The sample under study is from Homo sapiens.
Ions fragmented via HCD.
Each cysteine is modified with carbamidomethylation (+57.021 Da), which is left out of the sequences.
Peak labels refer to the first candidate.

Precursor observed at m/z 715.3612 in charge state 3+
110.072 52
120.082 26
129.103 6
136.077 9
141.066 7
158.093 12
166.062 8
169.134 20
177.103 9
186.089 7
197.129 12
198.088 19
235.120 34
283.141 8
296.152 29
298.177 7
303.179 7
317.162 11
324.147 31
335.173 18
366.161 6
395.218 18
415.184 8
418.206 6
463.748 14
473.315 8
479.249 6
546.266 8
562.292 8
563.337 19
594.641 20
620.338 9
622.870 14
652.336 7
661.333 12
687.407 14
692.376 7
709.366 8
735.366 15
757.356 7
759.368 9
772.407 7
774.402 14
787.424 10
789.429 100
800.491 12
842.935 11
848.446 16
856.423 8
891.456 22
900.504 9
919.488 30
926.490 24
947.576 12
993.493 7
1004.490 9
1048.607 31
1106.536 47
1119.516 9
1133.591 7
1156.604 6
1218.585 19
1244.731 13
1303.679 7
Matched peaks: y4 (563.34) | y5 (692.38) | y6 (789.43) | y6(2+) (395.22) | y7 (926.49) | y7(2+) (463.75) | y9 (1156.60) | y10 (1303.68) | y10(2+) (652.34) | y12(2+) (774.40) | y13(2+) (842.94) | y14(2+) (891.46) | y16(2+) (993.49) | b10 (1119.52) | b11 (1218.59) | y1-H2O (129.10) | y6-NH3 (772.41) | b2-H2O (141.07) | b3-H2O (198.09) | precursor-H2O(3+) (709.37) | int(PH) (235.12) | int(PHM) (366.16) | int(PHML) (479.25) | int(PEYR) (546.27) | int(PHMLFM) (757.36) | imm H (110.07) | imm F (120.08) | imm Y (136.08)
Putative peptide: GTGFPHMLFMVHPEYRPK (99%)
Mods: none; Molecular formula: C100H146N26O23S2; Calculated mass: 2143.0496 Da; Precursor mass error: +5.7 ppm; Intensity explained: 49%; Backbone bonds with an ion: 11 of 17; From protein: Casein kinase II subunit beta (CSNK2B, P67870); Residues: 160-177; Protein's organism: Homo sapiens; Precursor neutral mass: 2143.062 Da; Order not fixed by the main ion series: G1-T2, G3-F4, M7-L8, Y15-K18